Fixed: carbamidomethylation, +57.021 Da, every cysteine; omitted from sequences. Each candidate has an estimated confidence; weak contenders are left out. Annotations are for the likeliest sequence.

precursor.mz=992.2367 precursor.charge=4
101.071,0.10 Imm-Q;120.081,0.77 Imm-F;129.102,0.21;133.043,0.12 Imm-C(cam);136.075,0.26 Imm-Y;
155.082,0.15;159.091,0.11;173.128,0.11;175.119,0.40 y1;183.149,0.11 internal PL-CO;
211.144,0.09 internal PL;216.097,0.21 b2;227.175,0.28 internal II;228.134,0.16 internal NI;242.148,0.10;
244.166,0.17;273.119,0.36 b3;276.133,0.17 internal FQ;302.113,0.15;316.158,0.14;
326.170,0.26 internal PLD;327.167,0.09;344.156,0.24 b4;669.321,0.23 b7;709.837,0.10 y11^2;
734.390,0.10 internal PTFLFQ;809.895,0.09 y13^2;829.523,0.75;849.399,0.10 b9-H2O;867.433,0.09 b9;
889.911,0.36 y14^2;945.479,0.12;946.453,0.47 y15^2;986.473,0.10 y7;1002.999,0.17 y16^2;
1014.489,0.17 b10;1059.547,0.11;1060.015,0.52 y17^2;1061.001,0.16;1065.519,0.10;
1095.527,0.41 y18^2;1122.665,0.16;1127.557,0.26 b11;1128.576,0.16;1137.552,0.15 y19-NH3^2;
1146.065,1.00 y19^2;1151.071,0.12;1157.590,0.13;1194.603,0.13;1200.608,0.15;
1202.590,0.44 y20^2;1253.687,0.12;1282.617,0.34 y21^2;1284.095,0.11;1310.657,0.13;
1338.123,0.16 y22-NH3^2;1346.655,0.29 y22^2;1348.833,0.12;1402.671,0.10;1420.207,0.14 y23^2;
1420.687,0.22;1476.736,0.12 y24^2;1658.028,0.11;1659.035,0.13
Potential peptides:
1. SQGAPLDPTFLFQCITANIICSIVFGERFEYTDR [99%]
Molecular formula: C178H269N45O54S2; Calculated monoisotopic mass: 3964.9128 Da; Precursor mass error: +1.2 ppm; Explained intensity: 68%; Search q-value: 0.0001; Observed mass: 3964.918 Da

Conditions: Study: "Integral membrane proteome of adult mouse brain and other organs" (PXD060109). Species of origin: Mus musculus. Proteins were proteolysed with trypsin.